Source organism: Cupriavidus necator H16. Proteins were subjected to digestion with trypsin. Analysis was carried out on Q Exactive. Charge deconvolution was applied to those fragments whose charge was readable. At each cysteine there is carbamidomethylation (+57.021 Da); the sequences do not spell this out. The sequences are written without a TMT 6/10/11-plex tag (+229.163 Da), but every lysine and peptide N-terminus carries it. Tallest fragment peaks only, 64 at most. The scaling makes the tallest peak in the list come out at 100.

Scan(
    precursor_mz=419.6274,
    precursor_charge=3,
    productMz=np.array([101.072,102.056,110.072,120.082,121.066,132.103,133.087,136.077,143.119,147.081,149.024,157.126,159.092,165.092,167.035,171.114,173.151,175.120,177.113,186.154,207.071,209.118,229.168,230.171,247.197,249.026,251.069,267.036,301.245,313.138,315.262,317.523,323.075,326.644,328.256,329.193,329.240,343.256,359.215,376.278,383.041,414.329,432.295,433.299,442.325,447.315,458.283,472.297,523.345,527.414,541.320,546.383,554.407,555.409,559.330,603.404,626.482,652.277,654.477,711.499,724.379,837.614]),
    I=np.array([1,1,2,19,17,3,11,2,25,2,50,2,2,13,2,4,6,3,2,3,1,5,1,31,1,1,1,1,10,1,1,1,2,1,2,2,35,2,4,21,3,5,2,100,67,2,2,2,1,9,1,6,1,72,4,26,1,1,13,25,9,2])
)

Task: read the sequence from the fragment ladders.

The neutral mass is 1255.860 Da for the 3+ precursor at m/z 419.6274.

y series, C-terminal end first, starting from the mass of water plus a proton (19.018):
y1 376.278: +357.260 = K(+229.16)
y2 433.299: +57.021 = G
y3 546.383: +113.084 = L/I
y4 603.404: +57.021 = G
The gap from the last y ion to the whole peptide (MH+) is 653.46, which corresponds to a gap that this step does not resolve

Reading from the N-terminal end, the b series starts at a proton (1.007):
b1 329.240: +328.233 = V with the terminal +229.16
b2 442.325: +113.085 = L/I
b3 555.409: +113.084 = L/I
b4 654.477: +99.068 = V
b5 711.499: +57.022 = G
From the last b ion to the whole peptide (MH+, less water): 527.36 = a gap that this step does not resolve

The peptide in the match is VLLVGLGK, at 1255.863 Da by calculation. Telling L from I takes more than these masses.

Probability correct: 0.90
Close rivals: VLLVGIGK (0.10)
Peak identities for the leading candidate: y1 at 376.278; y2 at 433.299; y3 at 546.383; y4 at 603.404; b1 at 329.240; b2 at 442.325; b3 at 555.409; b4 at 654.477; b5 at 711.499; a1 at 301.245; a2 at 414.329; a3 at 527.414; a4 at 626.482; int GL-28 at 143.119; int GL at 171.114; cleaved tag at 230.171